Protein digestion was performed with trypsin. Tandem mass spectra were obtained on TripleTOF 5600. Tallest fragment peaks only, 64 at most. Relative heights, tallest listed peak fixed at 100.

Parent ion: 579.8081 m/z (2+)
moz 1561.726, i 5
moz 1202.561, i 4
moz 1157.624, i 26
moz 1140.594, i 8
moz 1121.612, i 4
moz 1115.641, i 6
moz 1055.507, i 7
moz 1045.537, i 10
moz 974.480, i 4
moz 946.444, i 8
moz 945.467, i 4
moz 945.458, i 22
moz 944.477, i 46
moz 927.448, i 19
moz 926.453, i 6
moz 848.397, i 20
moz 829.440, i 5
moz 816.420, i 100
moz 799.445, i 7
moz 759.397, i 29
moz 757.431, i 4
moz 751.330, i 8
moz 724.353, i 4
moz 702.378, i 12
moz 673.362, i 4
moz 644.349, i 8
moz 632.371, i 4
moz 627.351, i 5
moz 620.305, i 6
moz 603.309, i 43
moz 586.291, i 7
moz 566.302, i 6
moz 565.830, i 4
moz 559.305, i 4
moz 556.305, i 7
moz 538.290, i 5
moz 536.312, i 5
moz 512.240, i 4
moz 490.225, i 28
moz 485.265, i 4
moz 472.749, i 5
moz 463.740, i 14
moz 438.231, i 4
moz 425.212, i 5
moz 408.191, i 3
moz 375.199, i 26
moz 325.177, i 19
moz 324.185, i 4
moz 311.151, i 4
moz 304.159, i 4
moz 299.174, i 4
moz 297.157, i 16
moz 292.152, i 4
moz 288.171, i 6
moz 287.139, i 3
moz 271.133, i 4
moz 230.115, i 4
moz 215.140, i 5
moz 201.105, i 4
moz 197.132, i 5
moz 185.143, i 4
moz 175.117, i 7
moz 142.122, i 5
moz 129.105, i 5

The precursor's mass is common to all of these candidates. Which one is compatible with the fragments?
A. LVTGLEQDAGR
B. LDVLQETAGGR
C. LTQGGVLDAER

C: LTQGGVLDAER. In terms of matched b and y ions, the counts are 3 for A, 2 for B and 13 for C.

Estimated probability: 99%
Fragment ions: y1 at 175.117 | y2 at 304.159 | y3 at 375.199 | y4 at 490.225 | y5 at 603.309 | y6 at 702.378 | y7 at 759.397 | y8 at 816.420 | y9 at 944.477 | y9^2 at 472.749 | y10 at 1045.537 | b2 at 215.140 | b6 at 556.305 | y2-NH3 at 287.139 | y5-NH3 at 586.291 | y9-H2O at 926.453 | y9-NH3 at 927.448 | y9-H2O^2 at 463.740 | b2-H2O at 197.132 | b6-H2O at 538.290 | internal TQ at 230.115